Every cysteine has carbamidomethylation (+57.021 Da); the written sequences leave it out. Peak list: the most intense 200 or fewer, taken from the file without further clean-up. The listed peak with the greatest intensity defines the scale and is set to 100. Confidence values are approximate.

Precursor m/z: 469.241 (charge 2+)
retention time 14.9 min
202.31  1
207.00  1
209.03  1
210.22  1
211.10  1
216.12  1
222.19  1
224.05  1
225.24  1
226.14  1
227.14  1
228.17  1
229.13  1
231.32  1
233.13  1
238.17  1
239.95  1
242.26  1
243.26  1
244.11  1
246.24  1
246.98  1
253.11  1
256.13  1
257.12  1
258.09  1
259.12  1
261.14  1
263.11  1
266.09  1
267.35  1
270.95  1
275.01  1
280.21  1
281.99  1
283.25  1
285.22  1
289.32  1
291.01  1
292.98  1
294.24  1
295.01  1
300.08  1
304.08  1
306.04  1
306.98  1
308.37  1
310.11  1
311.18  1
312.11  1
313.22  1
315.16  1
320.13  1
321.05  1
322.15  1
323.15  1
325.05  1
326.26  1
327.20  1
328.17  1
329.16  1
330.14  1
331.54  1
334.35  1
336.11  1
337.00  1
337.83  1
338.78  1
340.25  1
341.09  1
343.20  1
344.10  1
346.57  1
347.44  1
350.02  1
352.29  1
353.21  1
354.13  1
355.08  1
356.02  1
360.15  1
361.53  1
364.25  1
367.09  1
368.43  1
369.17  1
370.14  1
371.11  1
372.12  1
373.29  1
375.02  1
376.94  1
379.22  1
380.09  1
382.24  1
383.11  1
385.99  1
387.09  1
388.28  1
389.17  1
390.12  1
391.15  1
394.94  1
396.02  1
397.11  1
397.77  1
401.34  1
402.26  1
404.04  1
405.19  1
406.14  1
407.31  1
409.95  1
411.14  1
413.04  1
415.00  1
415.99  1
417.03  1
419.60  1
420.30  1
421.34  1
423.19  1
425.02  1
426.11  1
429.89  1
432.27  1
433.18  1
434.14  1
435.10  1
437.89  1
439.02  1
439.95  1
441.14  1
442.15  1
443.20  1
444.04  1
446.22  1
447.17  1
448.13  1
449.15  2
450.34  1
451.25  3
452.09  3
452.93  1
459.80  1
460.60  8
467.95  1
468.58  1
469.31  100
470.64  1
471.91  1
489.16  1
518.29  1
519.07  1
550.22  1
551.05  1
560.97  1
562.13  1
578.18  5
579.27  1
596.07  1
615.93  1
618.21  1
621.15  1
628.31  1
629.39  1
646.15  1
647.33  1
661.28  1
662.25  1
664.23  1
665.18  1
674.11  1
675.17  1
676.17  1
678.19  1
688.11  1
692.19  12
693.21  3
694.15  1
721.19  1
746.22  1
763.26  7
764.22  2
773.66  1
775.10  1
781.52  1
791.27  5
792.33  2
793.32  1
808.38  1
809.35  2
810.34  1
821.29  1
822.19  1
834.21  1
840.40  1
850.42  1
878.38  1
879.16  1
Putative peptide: RYEENVK [0.98]
Formula: C40H64N12O14
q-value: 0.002
Observed mass: 936.467 Da
Peak labels: 246.24: y2 | 320.13: b2 | 360.15: y3 | 449.15: b3 | 450.34: b3 iso1 | 460.60: p-H2O 2+ | 489.16: y4 | 578.18: b4 | 579.27: b4 iso1 | 675.17: b5-NH3 | 676.17: b5-NH3 iso1 | 692.19: b5 | 693.21: b5 iso1 | 791.27: b6 | 792.33: b6 iso1

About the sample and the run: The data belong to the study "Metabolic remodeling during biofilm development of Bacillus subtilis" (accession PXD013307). Derived from Bacillus subtilis subsp. subtilis NCIB 3610 = ATCC 6051 = DSM 10. Experimental condition: strain: NCIB 3610; material: pellicle biofilm cells; time: 32 h. Protein digestion was performed with trypsin. The spectra were recorded with HCD fragmentation. Expect fragment mass errors of up to 0.5 m/z.